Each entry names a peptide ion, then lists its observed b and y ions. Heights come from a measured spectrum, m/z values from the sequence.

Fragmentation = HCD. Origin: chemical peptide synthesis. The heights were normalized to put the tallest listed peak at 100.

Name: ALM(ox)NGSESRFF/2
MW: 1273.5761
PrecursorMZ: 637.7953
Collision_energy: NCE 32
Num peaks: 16
166.086 6 y1
185.128 25 b2
313.155 7 y2
332.164 12 b3
446.207 2 b4
469.256 7 y3
472.217 3 y8²⁺
503.228 2 b5
545.735 7 y9²⁺
556.288 42 y4
685.330 27 y5
772.362 32 y6
829.384 82 y7
943.427 100 y8
962.436 4 b9
1090.462 20 y9

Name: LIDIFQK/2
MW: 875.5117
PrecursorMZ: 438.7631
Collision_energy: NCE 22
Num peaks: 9
147.113 2 y1
227.175 22 b2
275.171 2 y2
342.202 5 b3
382.221 1 y6²⁺
422.240 6 y3
535.324 5 y4
650.351 100 y5
763.435 14 y6

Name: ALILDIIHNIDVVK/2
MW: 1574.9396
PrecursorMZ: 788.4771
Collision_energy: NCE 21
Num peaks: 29
147.113 43 y1
185.128 14 b2
246.181 45 y2
298.213 51 b3
345.250 48 y3
411.297 17 b4
460.277 18 y4
526.324 49 b5
573.361 10 y5
583.332 23 y10²⁺
616.356 26 b11²⁺
639.408 58 b6
639.874 62 y11²⁺
665.890 26 b12²⁺
687.404 54 y6
696.417 70 y12²⁺
715.424 7 b13²⁺
752.492 33 b7
752.958 6 y13²⁺
824.462 100 y7
889.551 28 b8
937.547 65 y8
1003.594 10 b9
1050.631 25 y9
1116.678 17 b10
1165.658 45 y10
1231.704 43 b11
1330.773 38 b12
1429.841 36 b13

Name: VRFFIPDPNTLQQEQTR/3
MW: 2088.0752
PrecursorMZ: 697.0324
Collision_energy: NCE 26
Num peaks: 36
175.119 6 y1
256.177 1 b2
276.167 10 y2
331.167 3 y5²⁺
395.196 9 y6²⁺
404.225 12 y3
451.738 8 y7²⁺
486.769 5 b8²⁺
502.262 7 y8²⁺
533.268 24 y4
543.790 5 b9²⁺
550.314 8 b4
594.314 37 b10²⁺
607.810 67 y10²⁺
650.856 8 b11²⁺
661.326 52 y5
663.398 89 b5
713.850 30 y12²⁺
714.885 11 b12²⁺
760.450 1 b6
770.392 4 y13²⁺
778.915 3 b13²⁺
789.385 92 y6
843.436 3 b14²⁺
843.926 4 y14²⁺
875.477 100 b7
902.469 32 y7
907.465 2 b15²⁺
957.989 1 b16²⁺
972.530 1 b8
1003.517 14 y8
1086.573 14 b9
1117.560 8 y9
1187.621 8 b10
1214.612 4 y10
1300.705 6 b11

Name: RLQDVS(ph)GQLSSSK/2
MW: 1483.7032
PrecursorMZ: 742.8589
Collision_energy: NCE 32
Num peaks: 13
147.113 47 y1
234.145 71 y2
270.192 8 b2
321.177 67 y3
398.251 19 b3
408.209 93 y4
513.278 100 b4
521.293 32 y5
612.346 28 b5
706.373 32 y7
873.371 7 y8
964.425 35 b8
1077.509 13 b9

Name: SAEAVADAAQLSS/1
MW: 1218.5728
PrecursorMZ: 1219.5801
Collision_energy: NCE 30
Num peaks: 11
159.076 16 b2
288.119 26 b3
359.156 100 b4
434.225 6 y4
458.225 66 b5
529.262 41 b6
644.289 43 b7
715.326 71 b8
786.363 57 b9
914.421 16 b10
1027.505 18 b11

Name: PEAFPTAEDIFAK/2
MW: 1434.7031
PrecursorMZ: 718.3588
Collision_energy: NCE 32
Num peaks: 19
147.113 8 y1
218.150 7 y2
227.103 62 b2
298.140 98 b3
365.218 8 y3
445.208 18 b4
478.302 10 y4
496.258 9 y9²⁺
569.793 4 y10²⁺
593.329 6 y5
722.372 4 y6
793.409 8 y7
843.388 2 b8
894.457 11 y8
958.415 4 b9
991.509 100 y9
1138.578 13 y10
1209.615 21 y11
1338.658 7 y12

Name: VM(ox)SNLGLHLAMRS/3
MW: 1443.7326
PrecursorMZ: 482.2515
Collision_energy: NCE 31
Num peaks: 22
106.050 15 y1
247.111 15 b2
262.151 6 y2
334.143 3 b3
357.689 36 y6²⁺
393.191 9 y3
414.231 5 y7²⁺
434.721 5 b8²⁺
442.742 23 y8²⁺
448.186 2 b4
464.229 42 y4
499.284 25 y9²⁺
556.306 21 y10²⁺
577.313 51 y5
599.822 100 y11²⁺
618.292 2 b6
673.339 49 y12²⁺
714.372 43 y6
827.456 10 y7
884.477 35 y8
997.561 9 y9
1111.604 2 y10

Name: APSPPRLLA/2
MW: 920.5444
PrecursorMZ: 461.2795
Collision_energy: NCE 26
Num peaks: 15
169.097 32 b2
203.139 2 y2
256.129 21 b3
333.719 64 y6²⁺
360.214 2 b7²⁺
377.235 9 y7²⁺
416.756 8 b8²⁺
425.761 82 y8²⁺
472.324 2 y4
569.377 37 y5
666.430 85 y6
719.420 2 b7
753.462 100 y7
832.504 2 b8
850.515 9 y8

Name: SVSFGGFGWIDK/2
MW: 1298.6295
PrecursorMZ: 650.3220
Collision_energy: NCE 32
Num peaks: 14
147.113 11 y1
187.108 70 b2
262.140 21 y2
274.140 24 b3
375.224 22 y3
478.230 4 b5
513.756 2 y9²⁺
561.303 12 y4
618.325 26 y5
765.393 12 y6
822.414 22 y7
879.436 100 y8
1026.504 32 y9
1113.536 79 y10

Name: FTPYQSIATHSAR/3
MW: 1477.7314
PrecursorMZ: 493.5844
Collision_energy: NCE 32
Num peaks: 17
175.119 39 y1
235.627 10 y4²⁺
249.123 45 b2
286.151 10 y5²⁺
321.670 19 y6²⁺
333.188 23 y3
421.728 23 y8²⁺
470.247 41 y4
485.757 25 y9²⁺
567.289 64 y10²⁺
571.295 54 y5
615.815 66 y11²⁺
642.332 93 y6
755.416 33 y7
842.448 100 y8
970.506 51 y9
1133.570 12 y10

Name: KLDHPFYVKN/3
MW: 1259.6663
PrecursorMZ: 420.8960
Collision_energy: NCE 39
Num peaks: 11
133.061 100 y1
261.156 62 y2
357.213 9 b3
360.224 16 y3
369.700 6 b6²⁺
384.208 3 y6²⁺
494.272 44 b4
523.287 9 y4
670.356 6 y5
738.393 6 b6
767.409 3 y6